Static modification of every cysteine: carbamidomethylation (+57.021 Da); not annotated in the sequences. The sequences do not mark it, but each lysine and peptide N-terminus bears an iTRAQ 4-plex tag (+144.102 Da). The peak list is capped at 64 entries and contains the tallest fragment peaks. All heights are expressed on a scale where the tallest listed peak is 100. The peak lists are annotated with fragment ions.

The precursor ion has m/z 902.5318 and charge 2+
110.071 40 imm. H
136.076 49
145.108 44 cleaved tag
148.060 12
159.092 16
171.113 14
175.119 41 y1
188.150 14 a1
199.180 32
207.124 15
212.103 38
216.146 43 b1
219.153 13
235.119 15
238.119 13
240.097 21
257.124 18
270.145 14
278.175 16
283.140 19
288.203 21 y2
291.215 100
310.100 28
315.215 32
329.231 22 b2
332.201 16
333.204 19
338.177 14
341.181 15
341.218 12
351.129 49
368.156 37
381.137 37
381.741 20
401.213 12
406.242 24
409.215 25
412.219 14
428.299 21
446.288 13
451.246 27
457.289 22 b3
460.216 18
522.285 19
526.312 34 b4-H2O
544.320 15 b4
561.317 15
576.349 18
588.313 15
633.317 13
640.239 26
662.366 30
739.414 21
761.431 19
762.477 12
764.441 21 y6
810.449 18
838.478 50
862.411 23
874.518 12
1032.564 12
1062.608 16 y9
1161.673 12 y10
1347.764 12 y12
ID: ALQSVVQAVPLHELR (very strong, 99%)
Formula: C78[13C]3H138N23[15N]O22; Intensity explained: 24%; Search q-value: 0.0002; From protein: 26S proteasome non-ATPase regulatory subunit 5 (Psmd5, Q8BJY1); Protein positions: 24-38; Observed mass: 1803.049 Da

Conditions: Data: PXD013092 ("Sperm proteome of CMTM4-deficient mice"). The sample is from Mus musculus. The proteins were cleaved with trypsin. The spectra were recorded on Q Exactive.